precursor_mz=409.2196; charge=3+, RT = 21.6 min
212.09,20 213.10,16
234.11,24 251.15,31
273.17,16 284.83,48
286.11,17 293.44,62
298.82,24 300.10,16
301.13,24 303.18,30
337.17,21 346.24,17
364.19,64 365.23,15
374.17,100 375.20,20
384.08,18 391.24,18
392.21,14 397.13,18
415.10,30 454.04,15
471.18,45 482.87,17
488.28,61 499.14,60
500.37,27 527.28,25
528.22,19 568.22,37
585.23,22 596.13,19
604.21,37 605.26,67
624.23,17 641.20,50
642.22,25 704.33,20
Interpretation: LLHYNPNAQR [high]
Mods: none | Monoisotopic mass: 1224.6364 Da | Mass error: +0.5 ppm | Bond coverage: 6 of 9 | Protein match: SPbeta prophage-derived uncharacterized protein YopQ (yopQ, O34448) | Protein positions: 143-152
Fragment matches:
* 303.18 = y2
* 374.17 = y3
* 488.28 = y4
* 585.23 = y5
* 293.44 = y5++
* 364.19 = b3
* 527.28 = b4
* 641.20 = b5
* 286.11 = y2-NH3
* 346.24 = b3-H2O
* 365.23 = b3 13C
* 375.20 = y3 13C
* 642.22 = b5 13C

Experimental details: Sample origin: Bacillus subtilis subsp. subtilis NCIB 3610 = ATCC 6051 = DSM 10. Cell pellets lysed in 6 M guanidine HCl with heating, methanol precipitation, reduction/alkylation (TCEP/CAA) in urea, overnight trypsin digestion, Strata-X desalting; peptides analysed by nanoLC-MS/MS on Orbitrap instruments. Recorded for this sample: strain: NCIB 3610; material: pellicle biofilm cells; time: 32 h. Proteins were proteolysed with trypsin. Fragmentation technique: HCD. MS2 resolution: low (0.5 m/z tolerance).